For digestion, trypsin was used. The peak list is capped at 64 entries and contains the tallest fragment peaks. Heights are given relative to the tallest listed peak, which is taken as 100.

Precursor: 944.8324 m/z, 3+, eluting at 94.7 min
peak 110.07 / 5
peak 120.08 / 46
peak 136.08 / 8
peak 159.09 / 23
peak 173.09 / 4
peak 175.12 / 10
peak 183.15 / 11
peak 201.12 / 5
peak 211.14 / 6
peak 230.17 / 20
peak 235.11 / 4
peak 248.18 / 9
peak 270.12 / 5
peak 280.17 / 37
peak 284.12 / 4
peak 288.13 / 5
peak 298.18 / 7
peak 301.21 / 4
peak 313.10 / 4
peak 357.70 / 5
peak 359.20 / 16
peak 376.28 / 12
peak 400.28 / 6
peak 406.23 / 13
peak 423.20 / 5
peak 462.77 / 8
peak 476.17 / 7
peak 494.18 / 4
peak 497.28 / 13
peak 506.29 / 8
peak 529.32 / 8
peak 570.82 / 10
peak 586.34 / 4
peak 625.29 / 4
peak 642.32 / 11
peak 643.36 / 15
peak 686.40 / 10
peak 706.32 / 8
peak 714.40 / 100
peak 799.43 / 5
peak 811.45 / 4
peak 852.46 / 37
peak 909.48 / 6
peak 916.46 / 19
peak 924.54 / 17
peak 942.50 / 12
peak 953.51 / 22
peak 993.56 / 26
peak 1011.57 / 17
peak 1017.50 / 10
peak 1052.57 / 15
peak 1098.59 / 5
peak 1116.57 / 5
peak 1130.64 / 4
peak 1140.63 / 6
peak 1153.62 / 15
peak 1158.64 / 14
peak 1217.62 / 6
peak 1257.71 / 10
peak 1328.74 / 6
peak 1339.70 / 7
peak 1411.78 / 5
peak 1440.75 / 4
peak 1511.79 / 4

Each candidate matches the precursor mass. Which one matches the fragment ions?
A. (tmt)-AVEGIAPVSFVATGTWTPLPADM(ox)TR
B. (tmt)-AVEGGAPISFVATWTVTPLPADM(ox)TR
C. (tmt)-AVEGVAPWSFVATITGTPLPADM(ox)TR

B, sequence (tmt)-AVEGGAPISFVATWTVTPLPADM(ox)TR. b and y ions that find a matching peak: 9 for A, 19 for B and 9 for C.

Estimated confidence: 0.99
Peaks accounted for: immonium F 120.08; immonium W 159.09; internal-AT 173.09; y1+ 175.12; internal-PI-CO 183.15; internal-IS 201.12; internal-PI 211.14; tag ion 230.17; internal-SF 235.11; internal-TW-H2O 270.12; internal-PIS-H2O 280.17; internal-PAD 284.12; internal-TW 288.13; internal-PIS 298.18; b1+ 301.21; y3-CH4SO+ 359.20; b2+ 400.28; y3+ 423.20; b3+ 529.32; b4+ 586.34; y6-CH4SO+ 642.32; b5+ 643.36; a6+ 686.40; y6+ 706.32; b6+ 714.40; b7+ 811.45; y8-CH4SO+ 852.46; y8+ 916.46; b8+ 924.54; y9-CH4SO+ 953.51; b9-H2O+ 993.56; b9+ 1011.57; y9+ 1017.50; y10-CH4SO+ 1052.57; y10+ 1116.57; a10+ 1130.64; b10-H2O+ 1140.63; y11-CH4SO+ 1153.62; b10+ 1158.64; y11+ 1217.62; b11+ 1257.71; b12+ 1328.74; y12-CH4SO+ 1339.70; b13-H2O+ 1411.78; y13-CH4SO+ 1440.75; y14-CH4SO+ 1511.79